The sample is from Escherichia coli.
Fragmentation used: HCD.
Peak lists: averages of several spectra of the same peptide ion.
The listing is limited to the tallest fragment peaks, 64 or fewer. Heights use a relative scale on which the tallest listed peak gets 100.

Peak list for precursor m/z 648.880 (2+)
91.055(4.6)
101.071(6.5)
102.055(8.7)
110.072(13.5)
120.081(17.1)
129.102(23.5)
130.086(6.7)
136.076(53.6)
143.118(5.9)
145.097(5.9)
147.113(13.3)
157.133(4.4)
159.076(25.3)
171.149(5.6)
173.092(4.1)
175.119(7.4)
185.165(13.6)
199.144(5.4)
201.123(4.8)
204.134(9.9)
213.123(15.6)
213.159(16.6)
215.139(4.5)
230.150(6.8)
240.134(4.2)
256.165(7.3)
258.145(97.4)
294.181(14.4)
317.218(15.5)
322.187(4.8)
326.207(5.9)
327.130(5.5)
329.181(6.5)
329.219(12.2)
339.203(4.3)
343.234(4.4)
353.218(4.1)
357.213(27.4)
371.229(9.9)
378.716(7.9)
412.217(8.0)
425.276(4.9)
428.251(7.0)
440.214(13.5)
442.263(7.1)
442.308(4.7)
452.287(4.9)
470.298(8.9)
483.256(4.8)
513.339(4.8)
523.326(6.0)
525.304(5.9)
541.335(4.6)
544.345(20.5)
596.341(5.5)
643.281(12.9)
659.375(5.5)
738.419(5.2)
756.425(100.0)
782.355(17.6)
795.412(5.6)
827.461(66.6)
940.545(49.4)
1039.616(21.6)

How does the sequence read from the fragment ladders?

The precursor at m/z 648.880 with charge 2+ has a neutral mass of 1295.745 Da.

From a start of water plus a proton (19.018), the y ions read from the C-terminal end:
y1 147.113: +128.095 = K
y2 204.134: +57.021 = G
y3 317.218: +113.084 = L/I
y 544.345: +227.127 = a gap that may be A + R, or L/I + N, or Q + V (this step gives no order)
y 659.375: +115.030 = D
y 756.425: +97.050 = P
y 827.461: +71.036 = A
y 940.545: +113.084 = L/I
y 1039.616: +99.071 = V
Delta mass, final y ion to intact peptide (MH+): 257.14 = a gap that may be E + K, or R + T (this step gives no order)

b series, reading in from the N-terminus, initial value a proton (1.007):
b2 159.076: +158.069 = a gap that may be A + S, or G + T (this step gives no order)
b3 258.145: +99.069 = V
b4 357.213: +99.068 = V
b5 470.298: +113.085 = L/I
b6 541.335: +71.037 = A

Reading, N- to C-terminus: <158.069>VVLAPD<227.127>LGK (unresolved stretches are given as masses). L is written for L/I.

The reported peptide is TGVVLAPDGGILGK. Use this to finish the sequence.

TG weighs 158.069, for the gap of 158.069.
GGI weighs 227.127, for the gap of 227.127.
The whole peptide comes to 1295.745 Da, against 1295.745 measured.

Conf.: 0.99
Labelled peaks:
- 129.102: y1-H2O
- 130.086: y1-NH3
- 147.113: y1
- 159.076: b2
- 171.149: VV-CO internal
- 185.165: VL-CO internal
- 199.144: VV internal
- 204.134: y2
- 213.159: VL internal
- 230.150: a3
- 240.134: b3-H2O
- 256.165: GVV internal
- 258.145: b3
- 317.218: y3
- 327.130: PDGG internal
- 329.219: a4
- 339.203: b4-H2O
- 357.213: b4
- 378.716: y8++
- 440.214: PDGGI internal
- 442.308: a5
- 452.287: b5-H2O
- 470.298: b5
- 513.339: a6
- 523.326: b6-H2O
- 541.335: b6
- 544.345: y6
- 659.375: y7
- 738.419: y8-H2O
- 756.425: y8
- 827.461: y9
- 940.545: y10
- 1039.616: y11